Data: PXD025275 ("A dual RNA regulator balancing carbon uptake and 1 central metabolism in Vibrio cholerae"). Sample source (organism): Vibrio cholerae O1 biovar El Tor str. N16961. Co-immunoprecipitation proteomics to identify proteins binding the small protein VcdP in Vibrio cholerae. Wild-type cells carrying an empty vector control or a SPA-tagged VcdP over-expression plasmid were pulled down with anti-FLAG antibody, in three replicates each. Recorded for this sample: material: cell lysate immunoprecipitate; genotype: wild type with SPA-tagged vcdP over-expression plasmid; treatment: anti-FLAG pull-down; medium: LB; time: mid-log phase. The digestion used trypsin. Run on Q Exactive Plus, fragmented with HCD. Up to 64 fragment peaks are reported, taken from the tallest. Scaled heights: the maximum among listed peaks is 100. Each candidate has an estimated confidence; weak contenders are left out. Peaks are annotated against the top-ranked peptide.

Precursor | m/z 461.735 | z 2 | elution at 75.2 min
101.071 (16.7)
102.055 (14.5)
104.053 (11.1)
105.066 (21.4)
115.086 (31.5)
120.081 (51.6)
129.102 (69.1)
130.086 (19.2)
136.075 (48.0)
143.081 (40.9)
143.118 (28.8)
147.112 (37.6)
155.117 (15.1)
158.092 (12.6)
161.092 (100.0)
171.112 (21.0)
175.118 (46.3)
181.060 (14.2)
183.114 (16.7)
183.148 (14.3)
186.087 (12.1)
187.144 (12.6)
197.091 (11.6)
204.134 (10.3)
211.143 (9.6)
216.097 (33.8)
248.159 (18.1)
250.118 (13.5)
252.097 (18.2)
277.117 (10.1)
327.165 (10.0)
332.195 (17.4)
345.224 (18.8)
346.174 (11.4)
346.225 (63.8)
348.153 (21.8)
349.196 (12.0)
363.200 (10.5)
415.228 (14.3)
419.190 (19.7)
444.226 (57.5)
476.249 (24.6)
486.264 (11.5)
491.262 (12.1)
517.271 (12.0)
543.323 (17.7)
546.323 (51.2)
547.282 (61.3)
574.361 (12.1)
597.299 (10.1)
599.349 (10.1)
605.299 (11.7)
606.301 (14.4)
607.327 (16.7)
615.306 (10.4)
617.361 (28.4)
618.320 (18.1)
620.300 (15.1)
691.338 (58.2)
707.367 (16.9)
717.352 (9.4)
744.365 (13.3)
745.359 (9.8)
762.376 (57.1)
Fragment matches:
m/z 161.092: y2
m/z 691.338: b6
m/z 762.376: b7
m/z 120.081: imm. F
m/z 143.081: y2-H2O
m/z 216.097: b2
m/z 476.249: int(KFEA)
m/z 348.153: int(FEA)
m/z 419.190: int(FEAA)
m/z 707.367: y7
m/z 101.071: imm. Q
m/z 620.300: b5
m/z 102.055: imm. E
m/z 744.365: b7-H2O
m/z 491.262: b4
m/z 346.174: b6²⁺
m/z 327.165: b3-NH3
Best hit: SQKFEAAAA 0.99
PTMs: none
Molecular formula: C40H63N11O14
Calculated monoisotopic mass: 921.4556 Da
Taxon: Vibrio cholerae
Residues whose order the peaks leave open: S1-Q2, K3-F4